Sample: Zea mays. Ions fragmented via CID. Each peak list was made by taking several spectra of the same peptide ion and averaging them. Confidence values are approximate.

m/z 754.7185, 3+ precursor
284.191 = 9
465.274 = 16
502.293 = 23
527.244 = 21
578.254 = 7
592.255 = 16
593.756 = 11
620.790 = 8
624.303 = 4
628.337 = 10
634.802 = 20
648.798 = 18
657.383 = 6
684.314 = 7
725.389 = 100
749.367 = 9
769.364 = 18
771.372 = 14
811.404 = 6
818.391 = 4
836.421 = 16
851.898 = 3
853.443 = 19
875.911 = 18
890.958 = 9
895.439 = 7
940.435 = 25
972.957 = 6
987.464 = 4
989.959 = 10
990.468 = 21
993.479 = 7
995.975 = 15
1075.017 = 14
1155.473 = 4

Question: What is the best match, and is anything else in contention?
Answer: LGLVEC[Carbamidomethyl]MNHELLQPYPVLH [firm, 99%]

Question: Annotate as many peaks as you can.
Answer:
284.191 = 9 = b3
465.274 = 16 = y4
502.293 = 23 = ?
527.244 = 21 = ?
578.254 = 7 = ?
592.255 = 16 = b10++
593.756 = 11 = ?
620.790 = 8 = ?
624.303 = 4 = ?
628.337 = 10 = y5
634.802 = 20 = ?
648.798 = 18 = b11++
657.383 = 6 = ?
684.314 = 7 = ?
725.389 = 100 = y6
749.367 = 9 = ?
769.364 = 18 = b13++
771.372 = 14 = ?
811.404 = 6 = ?
818.391 = 4 = ?
836.421 = 16 = y7-NH3
851.898 = 3 = ?
853.443 = 19 = y7
875.911 = 18 = y14++
890.958 = 9 = ?
895.439 = 7 = ?
940.435 = 25 = y15++
972.957 = 6 = ?
987.464 = 4 = ?
989.959 = 10 = y16++
990.468 = 21 = y16++ iso1
993.479 = 7 = ?
995.975 = 15 = ?
1075.017 = 14 = y18++
1155.473 = 4 = ?

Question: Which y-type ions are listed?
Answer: y4, y5, y6, y7, y14, y15, y16 and y18.

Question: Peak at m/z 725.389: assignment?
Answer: The m/z 725.389 peak is y6, meaning the last 6 residues (PYPVLH), charge 1+.